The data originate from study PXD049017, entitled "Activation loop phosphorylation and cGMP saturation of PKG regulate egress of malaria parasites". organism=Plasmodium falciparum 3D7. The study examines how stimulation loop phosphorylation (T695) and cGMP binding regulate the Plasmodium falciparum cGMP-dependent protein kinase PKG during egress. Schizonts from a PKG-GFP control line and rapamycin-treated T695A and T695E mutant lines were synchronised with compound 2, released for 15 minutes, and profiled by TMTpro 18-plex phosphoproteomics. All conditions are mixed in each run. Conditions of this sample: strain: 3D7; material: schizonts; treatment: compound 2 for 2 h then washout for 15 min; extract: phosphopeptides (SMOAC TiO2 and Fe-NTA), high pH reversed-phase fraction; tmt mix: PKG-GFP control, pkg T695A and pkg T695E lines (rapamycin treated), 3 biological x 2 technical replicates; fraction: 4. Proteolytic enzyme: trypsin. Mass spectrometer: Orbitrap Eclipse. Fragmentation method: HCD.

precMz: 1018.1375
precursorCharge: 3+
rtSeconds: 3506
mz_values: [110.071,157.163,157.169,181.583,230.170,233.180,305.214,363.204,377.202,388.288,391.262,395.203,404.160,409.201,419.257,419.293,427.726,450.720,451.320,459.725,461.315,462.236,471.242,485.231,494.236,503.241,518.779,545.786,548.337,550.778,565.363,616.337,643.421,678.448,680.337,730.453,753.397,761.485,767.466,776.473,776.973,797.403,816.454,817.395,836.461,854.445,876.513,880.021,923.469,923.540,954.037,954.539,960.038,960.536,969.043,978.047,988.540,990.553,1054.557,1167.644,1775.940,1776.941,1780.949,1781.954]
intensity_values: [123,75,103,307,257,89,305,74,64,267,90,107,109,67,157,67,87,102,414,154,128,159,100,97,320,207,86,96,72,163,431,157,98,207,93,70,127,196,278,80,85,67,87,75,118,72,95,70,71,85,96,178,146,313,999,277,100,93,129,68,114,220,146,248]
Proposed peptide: [+304.2071]-NM[+15.9949]NHTS[+79.9663]ILQSNDENNDM[+15.9949]LNK[+304.2071] (0.60) / [+304.2071]-NM[+15.9949]NHT[+79.9663]SILQSNDENNDM[+15.9949]LNK[+304.2071] (0.35)
Same sequence; the site is what is uncertain.
Precursor neutral mass: 3051.391 Da
Assignments for the leading candidate: {"y2+": 565.363, "y1+": 451.320, "b6-H3PO4++": 494.236, "intact tag": 305.214, "y3+": 678.448, "y4-CH4SO+": 761.485, "b7-H3PO4++": 550.778, "b1+": 419.257, "b3-CH4SO+": 616.337, "b5++": 459.725, "y6+": 1054.557, "b4-CH4SO+": 753.397, "H immonium": 110.071, "b5-H2O++": 450.720, "y5-CH4SO+": 876.513, "y6-CH4SO+": 990.553, "b3+": 680.337, "a1+": 391.262, "y6-H2O++": 518.779, "b4+": 817.395, "y2-NH3+": 548.337, "b5-CH4SO+": 854.445, "b4++": 409.201}